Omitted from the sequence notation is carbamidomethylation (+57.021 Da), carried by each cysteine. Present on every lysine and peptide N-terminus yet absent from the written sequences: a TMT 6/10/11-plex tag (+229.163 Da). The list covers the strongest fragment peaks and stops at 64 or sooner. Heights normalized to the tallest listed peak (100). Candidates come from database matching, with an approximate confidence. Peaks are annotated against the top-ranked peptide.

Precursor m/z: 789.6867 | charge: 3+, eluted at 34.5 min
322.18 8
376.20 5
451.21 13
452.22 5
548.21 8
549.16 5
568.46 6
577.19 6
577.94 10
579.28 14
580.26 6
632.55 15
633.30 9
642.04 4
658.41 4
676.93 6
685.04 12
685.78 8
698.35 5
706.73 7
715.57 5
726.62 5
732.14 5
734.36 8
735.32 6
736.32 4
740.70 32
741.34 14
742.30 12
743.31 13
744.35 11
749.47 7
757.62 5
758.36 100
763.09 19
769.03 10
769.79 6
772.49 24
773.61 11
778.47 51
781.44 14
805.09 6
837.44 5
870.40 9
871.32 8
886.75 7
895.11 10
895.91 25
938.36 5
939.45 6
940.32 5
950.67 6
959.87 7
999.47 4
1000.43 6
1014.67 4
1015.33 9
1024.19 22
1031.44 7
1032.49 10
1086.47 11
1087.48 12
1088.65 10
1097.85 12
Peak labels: 322.18 (y2), 451.21 (y3), 579.28 (y4), 870.40 (y6), 999.47 (y7), 1086.47 (y8), 658.41 (y10 2+), 715.57 (y12 2+), 734.36 (b4), 938.36 (b6), 685.04 (b11 2+), 749.47 (b12 2+), 895.11 (b14 2+), 632.55 (b10-H2O 2+), 740.70 (b12-H2O 2+), 452.22 (y3 isotope), 580.26 (y4 isotope)
Peptide: EM(+15.99)VEGM(+15.99)GGTQSEQYQEFR (confidence 0.90)
Calculated mass: 2366.0358 Da
Mass error: +1.1 ppm
Explained intensity: 23%
Bonds covered: 9 of 17
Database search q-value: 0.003
Protein match: Phosphatidylinositol 3-kinase catalytic subunit type 3 (PIK3C3, Q8NEB9)
Protein positions: 782-799
Residues the ladder does not order: E1-E4, G5-M6, T9-Q10, Q13-Y14, F17-R18

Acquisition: Taxon: Homo sapiens. Sample details: run type: fraction series; strain: Jurkat; material: cells; health: T-cell acute lymphoblastic leukemia cell line; time: 4 hours; tmt channels: vehicle (DMSO) x3, ALV1 1 µM, ALV2 1 µM; fraction: 6. Cleaved with trypsin. Measured on Orbitrap Fusion Lumos (CID). Expect fragment mass errors of up to 0.5 m/z.